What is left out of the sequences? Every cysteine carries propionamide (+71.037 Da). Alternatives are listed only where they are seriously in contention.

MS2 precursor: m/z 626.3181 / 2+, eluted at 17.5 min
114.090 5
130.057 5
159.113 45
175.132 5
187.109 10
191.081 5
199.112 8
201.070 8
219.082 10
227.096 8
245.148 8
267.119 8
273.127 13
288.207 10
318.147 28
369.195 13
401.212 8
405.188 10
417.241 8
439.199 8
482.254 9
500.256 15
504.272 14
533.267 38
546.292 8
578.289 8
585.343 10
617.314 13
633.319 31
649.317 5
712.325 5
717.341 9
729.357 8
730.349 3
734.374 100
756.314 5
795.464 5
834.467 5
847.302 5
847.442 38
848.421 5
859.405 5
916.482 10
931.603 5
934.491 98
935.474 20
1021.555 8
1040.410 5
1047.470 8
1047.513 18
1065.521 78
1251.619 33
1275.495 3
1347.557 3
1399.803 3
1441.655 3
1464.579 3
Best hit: SVMSLTESELR
Match confidence: 99%
Also possible: -
Calculated mass: 1250.6177 Da; Intensity explained: 71%; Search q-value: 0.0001; Protein: LRRCT domain-containing protein (LOC127367924, A0A8C4H426); Protein's organism: Dicentrarchus labrax; Measured neutral mass: 1250.622 Da; Stretches of unproven order: S1-V2, L10-R11
Labelled peaks:
m/z 159.113: a2
m/z 187.109: b2
m/z 288.207: y2
m/z 318.147: b3
m/z 405.188: b4
m/z 417.241: y3
m/z 500.256: b5-H2O
m/z 504.272: y4
m/z 533.267: y9²⁺
m/z 617.314: precursor-H2O²⁺
m/z 633.319: y5
m/z 717.341: y6-NH3
m/z 730.349: b7-H2O
m/z 734.374: y6
m/z 847.442: y7
m/z 916.482: y8-H2O
m/z 934.491: y8
m/z 1047.513: y9-H2O
m/z 1065.521: y9
m/z 1251.619: precursor

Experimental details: The analysed material came from Dicentrarchus labrax. Myofibrillar (Tris/DTT/SDS) or sarcoplasmic (Tris) muscle extracts, acrylamide alkylation, short-GeLC in-gel trypsin digestion, C18 cleanup; nanoLC ChromXP C18 45 min gradient, TripleTOF 5600, IDA library of pooled mixture then SWATH per pool. Recorded for this sample: run type: pooled QC. enzyme=trypsin. Analysis was carried out on TripleTOF 5600.